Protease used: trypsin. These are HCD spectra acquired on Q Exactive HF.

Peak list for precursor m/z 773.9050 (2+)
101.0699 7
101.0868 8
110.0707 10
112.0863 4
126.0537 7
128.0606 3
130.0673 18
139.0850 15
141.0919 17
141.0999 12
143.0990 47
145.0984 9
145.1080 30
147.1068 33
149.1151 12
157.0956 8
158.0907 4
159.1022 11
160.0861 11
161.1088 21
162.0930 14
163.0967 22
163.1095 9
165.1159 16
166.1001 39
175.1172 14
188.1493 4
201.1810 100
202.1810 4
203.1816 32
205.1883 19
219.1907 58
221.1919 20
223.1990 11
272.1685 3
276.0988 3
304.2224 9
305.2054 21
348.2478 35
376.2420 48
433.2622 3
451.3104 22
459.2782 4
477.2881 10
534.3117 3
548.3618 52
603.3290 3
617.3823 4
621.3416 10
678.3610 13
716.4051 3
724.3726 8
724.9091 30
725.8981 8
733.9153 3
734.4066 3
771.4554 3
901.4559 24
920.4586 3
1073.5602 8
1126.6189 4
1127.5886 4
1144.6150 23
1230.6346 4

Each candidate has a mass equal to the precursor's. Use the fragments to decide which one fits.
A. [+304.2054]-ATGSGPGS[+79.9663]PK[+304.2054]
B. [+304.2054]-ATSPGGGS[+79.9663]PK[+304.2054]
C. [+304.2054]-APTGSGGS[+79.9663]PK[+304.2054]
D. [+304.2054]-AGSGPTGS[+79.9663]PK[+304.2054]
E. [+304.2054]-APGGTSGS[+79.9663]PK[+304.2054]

Option A: [+304.2054]-ATGSGPGS[+79.9663]PK[+304.2054]. Matched b and y ions per candidate: 6 for A, 3 for B, 2 for C, 2 for D and 2 for E.

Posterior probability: 0.99
What each peak is: 451.3104 y1, 548.3618 y2, 376.2420 b1, 477.2881 b2, 534.3117 b3, 621.3416 b4, 678.3610 b5, 617.3823 y3-H3PO4, 771.4554 y5-H3PO4, 459.2782 b2-H2O, 603.3290 b4-H2O, 901.4559 b8-H3PO4, 348.2478 a1, 724.9091 parent-H3PO4^2, 305.2054 whole tag